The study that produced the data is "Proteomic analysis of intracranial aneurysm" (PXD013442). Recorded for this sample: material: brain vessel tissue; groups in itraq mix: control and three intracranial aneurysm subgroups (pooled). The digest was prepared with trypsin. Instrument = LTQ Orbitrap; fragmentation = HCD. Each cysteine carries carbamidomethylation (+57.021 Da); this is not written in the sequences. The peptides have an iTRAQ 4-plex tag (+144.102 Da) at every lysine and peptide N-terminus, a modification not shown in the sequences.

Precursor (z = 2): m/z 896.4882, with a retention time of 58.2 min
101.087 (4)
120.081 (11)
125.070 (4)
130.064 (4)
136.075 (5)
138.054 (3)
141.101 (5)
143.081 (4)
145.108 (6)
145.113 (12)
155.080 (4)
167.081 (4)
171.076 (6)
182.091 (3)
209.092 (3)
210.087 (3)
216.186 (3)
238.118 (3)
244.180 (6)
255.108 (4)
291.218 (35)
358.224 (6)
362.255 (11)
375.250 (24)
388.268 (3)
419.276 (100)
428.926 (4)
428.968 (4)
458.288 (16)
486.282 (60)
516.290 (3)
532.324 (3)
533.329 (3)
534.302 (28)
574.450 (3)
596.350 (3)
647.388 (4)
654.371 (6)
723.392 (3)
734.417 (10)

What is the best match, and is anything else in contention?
{"VNQPASFAVSLN[Deamidated]GAK": 0.99}

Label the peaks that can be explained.
ion	m/z
y3	419.28
b3	486.28
y1	291.22
y4	534.30
a3	458.29
y2	362.26
F immonium	120.08
y6	734.42
b2	358.22
b1	244.18
b5	654.37
y5	647.39
y4-H2O	516.29
a1	216.19
b6-H2O	723.39